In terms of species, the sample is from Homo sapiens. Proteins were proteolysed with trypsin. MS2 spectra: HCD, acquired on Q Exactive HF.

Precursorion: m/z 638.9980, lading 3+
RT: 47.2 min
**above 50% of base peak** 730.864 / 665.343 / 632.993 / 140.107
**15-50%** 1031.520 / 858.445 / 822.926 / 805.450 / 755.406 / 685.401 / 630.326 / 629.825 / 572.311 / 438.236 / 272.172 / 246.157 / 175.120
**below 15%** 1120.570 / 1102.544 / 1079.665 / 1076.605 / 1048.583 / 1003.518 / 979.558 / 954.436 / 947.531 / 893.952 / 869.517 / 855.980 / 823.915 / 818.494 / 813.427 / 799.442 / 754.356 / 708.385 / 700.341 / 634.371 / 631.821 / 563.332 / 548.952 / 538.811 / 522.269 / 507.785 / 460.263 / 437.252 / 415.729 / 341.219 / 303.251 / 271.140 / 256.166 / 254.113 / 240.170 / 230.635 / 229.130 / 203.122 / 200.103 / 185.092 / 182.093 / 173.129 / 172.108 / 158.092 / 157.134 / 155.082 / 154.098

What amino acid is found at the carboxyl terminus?
Arginine (R).

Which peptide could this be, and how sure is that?
  QAAK[Propionyl]MADEAILQERER	90%

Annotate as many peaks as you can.
y1-NH3 at 158.092; a2 at 172.108; y1 at 175.120; b2-H2O at 182.093; b2 at 200.103; y3(2+) at 230.635; b3-NH3 at 254.113; internal AK[Propionyl] at 256.166; b3 at 271.140; y6(2+) at 415.729; b4-H2O at 437.252; b4-NH3 at 438.236; y3 at 460.263; y8(2+) at 507.785; y13(3+) at 548.952; y9(2+) at 572.311; y10(2+) at 629.825; parent-H2O(3+) at 632.993; y11(2+) at 665.343; y5-NH3 at 700.341; y12(2+) at 730.864; b7-H2O at 754.356; y6-NH3 at 813.427; y13(2+) at 822.926; y14(2+) at 858.445; y15(2+) at 893.952; b9-H2O at 954.436